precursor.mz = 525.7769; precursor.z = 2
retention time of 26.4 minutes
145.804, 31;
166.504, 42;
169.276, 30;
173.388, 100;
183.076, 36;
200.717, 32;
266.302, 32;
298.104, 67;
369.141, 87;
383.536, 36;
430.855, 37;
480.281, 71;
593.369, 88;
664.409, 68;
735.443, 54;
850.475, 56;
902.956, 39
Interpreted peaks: y4+ = 480.281; y5+ +L = 593.369; y6+ +A = 664.409; y7+ +A = 735.443; y8+ +D = 850.475; b2-H2O+ = 183.076; b3-H2O+ = 298.104; b4-H2O+ = 369.141
ID: EADAALYVAK, very high, 99%
Modifications: none
Formula: C47H75N11O16
Calculated monoisotopic mass: 1049.5393 Da
Mass error: -0.1 ppm
Backbone bonds with an ion: 5 of 9
Protein match: Cyclic di-GMP phosphodiesterase Gmr (gmr1, A0A0D8FXX2)
Position in protein: 602-611
Organism: Ferrimicrobium acidiphilum
Order taken from the database: E1-A2, Y7-K10

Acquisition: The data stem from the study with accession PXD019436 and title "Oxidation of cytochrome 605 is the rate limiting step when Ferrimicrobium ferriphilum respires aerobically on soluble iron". Origin (species): Ferrimicrobium acidiphilum DSM 19497. Sample conditions: run type: fraction series; strain: DSM 19497; material: cells; fraction: basic reverse phase fraction 03. Protease: trypsin. These are HCD spectra acquired on Orbitrap Fusion.